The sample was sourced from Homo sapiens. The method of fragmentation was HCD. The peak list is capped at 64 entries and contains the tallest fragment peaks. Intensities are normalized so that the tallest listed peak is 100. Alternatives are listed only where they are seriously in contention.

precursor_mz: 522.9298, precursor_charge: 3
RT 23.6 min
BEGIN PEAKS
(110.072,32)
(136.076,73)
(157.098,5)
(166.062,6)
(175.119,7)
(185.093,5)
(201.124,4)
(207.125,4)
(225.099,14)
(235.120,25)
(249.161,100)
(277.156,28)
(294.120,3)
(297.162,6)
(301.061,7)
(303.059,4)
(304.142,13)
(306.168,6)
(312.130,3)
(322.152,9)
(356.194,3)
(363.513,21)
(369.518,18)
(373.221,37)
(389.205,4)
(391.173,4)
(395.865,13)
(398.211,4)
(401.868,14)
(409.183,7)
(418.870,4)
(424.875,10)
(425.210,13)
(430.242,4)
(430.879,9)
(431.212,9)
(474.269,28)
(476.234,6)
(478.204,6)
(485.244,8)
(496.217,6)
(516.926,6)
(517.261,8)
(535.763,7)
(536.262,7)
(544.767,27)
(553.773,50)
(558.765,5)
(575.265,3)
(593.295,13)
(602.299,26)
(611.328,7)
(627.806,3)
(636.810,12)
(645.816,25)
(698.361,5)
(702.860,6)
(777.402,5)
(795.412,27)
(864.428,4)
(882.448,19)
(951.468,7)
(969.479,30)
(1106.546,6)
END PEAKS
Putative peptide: YISPHSSPSHTPTR, probability 0.99
Precursor error: +5.7 ppm; Bonds covered: 11 of 13; Source protein: Autophagy-related protein 2 homolog B (ATG2B, Q96BY7); Location: 1577-1590; Measured neutral mass: 1565.768 Da; Order taken from the database: Y1-I2, P12-T13
Ions assigned:
- 175.119: y(1)
- 373.221: y(3)
- 474.269: y(4)
- 611.328: y(5)
- 306.168: y(5)^2+
- 698.361: y(6)
- 795.412: y(7)
- 398.211: y(7)^2+
- 882.448: y(8)
- 969.479: y(9)
- 485.244: y(9)^2+
- 1106.546: y(10)
- 553.773: y(10)^2+
- 602.299: y(11)^2+
- 401.868: y(11)^3+
- 645.816: y(12)^2+
- 430.879: y(12)^3+
- 277.156: b(2)
- 356.194: y(3)-NH3
- 297.162: y(5)-H2O^2+
- 777.402: y(7)-H2O
- 389.205: y(7)-H2O^2+
- 864.428: y(8)-H2O
- 951.468: y(9)-H2O
- 476.234: y(9)-H2O^2+
- 544.767: y(10)-H2O^2+
- 593.295: y(11)-H2O^2+
- 636.810: y(12)-H2O^2+
- 249.161: a(2)
- 516.926: parent-H2O^3+
- 157.098: internal SP-CO
- 185.093: internal SP
- 201.124: internal IS
- 207.125: internal PH-CO
- 225.099: internal HS
- 235.120: internal PH
- 294.120: internal HSS-H2O
- 304.142: internal SPH-H2O
- 312.130: internal HSS
- 322.152: internal SPH
- 409.183: internal SPHS
- 110.072: immonium H
- 136.076: immonium Y
- 431.212: y(12)^3+ isotope
- 517.261: parent-H2O^3+ isotope